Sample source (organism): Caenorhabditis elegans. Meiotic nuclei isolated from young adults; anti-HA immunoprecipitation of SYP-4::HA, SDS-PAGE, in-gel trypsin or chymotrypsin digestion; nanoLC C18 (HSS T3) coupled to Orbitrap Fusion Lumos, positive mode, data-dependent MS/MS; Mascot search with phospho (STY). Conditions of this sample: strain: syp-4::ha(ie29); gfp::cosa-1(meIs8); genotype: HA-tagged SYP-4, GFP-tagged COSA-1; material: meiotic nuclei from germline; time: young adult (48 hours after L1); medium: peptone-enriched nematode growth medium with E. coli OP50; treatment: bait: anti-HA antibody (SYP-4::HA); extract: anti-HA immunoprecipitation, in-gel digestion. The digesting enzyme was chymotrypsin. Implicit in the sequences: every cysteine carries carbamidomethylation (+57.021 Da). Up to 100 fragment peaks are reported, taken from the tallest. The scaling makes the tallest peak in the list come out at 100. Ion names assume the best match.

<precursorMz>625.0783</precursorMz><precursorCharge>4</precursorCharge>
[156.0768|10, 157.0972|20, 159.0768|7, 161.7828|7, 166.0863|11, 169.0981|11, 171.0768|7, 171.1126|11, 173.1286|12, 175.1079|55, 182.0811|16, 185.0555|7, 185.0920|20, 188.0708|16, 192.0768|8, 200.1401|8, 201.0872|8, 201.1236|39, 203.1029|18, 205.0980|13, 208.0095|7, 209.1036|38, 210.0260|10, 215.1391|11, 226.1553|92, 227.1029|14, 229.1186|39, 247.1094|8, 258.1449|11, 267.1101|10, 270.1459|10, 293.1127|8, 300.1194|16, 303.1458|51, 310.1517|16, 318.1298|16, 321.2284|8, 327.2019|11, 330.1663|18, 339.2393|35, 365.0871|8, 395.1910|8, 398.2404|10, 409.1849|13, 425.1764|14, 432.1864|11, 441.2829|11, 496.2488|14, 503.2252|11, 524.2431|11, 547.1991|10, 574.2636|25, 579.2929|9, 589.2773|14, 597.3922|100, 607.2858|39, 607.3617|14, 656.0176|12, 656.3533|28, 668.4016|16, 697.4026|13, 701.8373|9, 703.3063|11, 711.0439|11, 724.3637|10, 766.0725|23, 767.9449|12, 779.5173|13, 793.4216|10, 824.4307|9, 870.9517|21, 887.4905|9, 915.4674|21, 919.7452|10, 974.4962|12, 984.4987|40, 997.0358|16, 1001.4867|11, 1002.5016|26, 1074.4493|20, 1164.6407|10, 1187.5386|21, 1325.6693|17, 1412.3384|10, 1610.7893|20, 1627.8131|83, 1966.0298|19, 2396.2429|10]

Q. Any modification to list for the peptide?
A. Negative.

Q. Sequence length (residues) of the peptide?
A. The peptide has 22 residues.

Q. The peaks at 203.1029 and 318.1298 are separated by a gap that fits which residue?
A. A gap of 115.0269 fits aspartate (D), residue mass 115.0269.

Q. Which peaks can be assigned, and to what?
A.
166.09: y1 +F
303.15: y2 +H
432.19: y3 +E
503.23: y4 +A
574.26: y5 +A
703.31: y6 +E
1074.45: y9 +ENQ
1187.54: y10 +L
701.84: y12++ +SK
1627.81: y14 +PK
870.95: y15++ +I
1966.03: y17 +PK
656.02: y17+++
2396.24: y21
203.10: b2 +TT
318.13: b3 +D
1610.79: y14-NH3
185.09: b2-H2O
300.12: b3-H2O
767.94: b14-H2O++
175.11: a2
327.20: internal-TPK
330.17: internal-TDL
339.24: internal-PKI
409.18: internal-AAEH
441.28: internal-PKSK
656.35: y17+++ iso1

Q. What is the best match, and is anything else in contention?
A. TTDLTPKIPKSKLENQEAAEHF
Posterior probability: 99%

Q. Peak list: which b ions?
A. b2 and b3.

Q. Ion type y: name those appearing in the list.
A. y1, y2, y3, y4, y5, y6, y9, y10, y12, y14, y15, y17 and y21.

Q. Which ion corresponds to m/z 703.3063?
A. m/z 703.3063, ion y6, the last 6 residues (EAAEHF), charge 1+.